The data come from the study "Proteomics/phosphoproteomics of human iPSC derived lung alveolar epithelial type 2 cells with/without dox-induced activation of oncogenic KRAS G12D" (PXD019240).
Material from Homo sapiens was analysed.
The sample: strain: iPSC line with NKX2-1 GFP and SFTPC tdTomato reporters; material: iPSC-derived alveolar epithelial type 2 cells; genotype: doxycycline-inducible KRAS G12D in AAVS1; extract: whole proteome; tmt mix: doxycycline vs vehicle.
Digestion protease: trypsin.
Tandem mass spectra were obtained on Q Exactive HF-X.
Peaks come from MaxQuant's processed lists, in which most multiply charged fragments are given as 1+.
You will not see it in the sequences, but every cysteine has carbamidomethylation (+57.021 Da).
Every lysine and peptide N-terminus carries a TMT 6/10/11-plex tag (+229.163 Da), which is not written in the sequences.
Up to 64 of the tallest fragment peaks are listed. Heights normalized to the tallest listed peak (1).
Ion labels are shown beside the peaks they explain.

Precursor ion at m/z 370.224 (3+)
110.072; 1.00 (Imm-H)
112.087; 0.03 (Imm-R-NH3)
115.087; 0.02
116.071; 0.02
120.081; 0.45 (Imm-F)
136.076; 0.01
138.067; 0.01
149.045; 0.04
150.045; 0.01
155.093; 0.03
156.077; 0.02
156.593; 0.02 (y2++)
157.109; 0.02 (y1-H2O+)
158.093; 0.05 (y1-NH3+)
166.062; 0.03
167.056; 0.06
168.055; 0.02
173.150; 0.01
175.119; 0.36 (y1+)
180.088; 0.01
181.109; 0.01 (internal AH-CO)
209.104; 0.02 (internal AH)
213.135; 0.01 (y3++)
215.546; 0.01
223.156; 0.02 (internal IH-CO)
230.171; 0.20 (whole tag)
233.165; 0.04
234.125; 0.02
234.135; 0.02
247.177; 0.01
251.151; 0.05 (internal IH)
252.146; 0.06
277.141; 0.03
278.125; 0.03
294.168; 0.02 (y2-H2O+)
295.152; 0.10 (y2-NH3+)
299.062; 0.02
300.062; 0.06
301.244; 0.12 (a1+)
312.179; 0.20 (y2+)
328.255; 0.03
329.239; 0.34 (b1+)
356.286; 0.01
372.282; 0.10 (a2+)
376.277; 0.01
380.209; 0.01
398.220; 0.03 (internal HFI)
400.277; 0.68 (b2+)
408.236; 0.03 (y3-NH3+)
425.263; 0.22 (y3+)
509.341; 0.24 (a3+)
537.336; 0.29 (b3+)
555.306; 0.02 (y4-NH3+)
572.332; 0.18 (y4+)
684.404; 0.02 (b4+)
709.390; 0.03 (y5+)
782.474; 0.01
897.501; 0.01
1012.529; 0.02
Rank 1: VAHFIHR (prob. 98%)
Molecular formula: C49[13C]4H82N15[15N]O10
Bond coverage: 6 of 6
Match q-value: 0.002
Protein match: Serine hydroxymethyltransferase, cytosolic (SHMT1, P34896)
Location: 421-427
Taxon: Homo sapiens
Neutral mass: 1107.650 Da
Residues the ladder does not order: none